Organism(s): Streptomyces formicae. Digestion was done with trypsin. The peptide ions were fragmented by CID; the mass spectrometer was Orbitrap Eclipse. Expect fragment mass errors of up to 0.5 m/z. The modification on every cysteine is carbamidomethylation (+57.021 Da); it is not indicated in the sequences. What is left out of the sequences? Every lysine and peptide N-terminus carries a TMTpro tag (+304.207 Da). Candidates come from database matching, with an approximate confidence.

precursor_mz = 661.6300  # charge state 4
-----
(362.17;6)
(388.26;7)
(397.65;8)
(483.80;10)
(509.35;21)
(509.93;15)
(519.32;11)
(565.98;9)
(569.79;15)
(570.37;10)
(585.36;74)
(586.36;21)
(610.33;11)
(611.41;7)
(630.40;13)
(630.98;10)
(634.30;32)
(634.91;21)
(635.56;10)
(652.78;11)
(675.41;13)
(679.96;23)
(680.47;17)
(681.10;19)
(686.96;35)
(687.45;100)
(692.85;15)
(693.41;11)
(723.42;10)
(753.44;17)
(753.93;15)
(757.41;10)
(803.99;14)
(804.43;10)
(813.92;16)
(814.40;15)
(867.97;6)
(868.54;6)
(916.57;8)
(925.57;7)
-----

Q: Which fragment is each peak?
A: 585.36 y5, 509.35 y6^2 +K, 565.98 y7^2 +L, 630.40 y8^2 +E, 679.96 y9^2 +V, 753.44 y10^2 +F, 803.99 y11^2 +T, 867.97 y13^2 +GA, 925.57 y14^2 +D, 610.33 b3 +FSA, 723.42 b4 +L, 362.17 b4^2, 569.79 b9^2, 692.85 b11^2 +FV, 757.41 b12^2 +E, 813.92 b13^2 +L, 634.30 b10-H2O^2, 586.36 y5 iso1

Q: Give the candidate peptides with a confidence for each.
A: FSALADGATFVELKPAELR
Confidence: 99%
Also possible: none in contention

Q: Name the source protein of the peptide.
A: Aminopeptidase N (KY5_1979c, A0A291Q691), residues 46 to 64.

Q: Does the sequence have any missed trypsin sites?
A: No site was missed.

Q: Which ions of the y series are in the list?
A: y5, y6, y7, y8, y9, y10, y11, y13 and y14.

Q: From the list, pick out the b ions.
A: b3, b4, b9, b11, b12 and b13.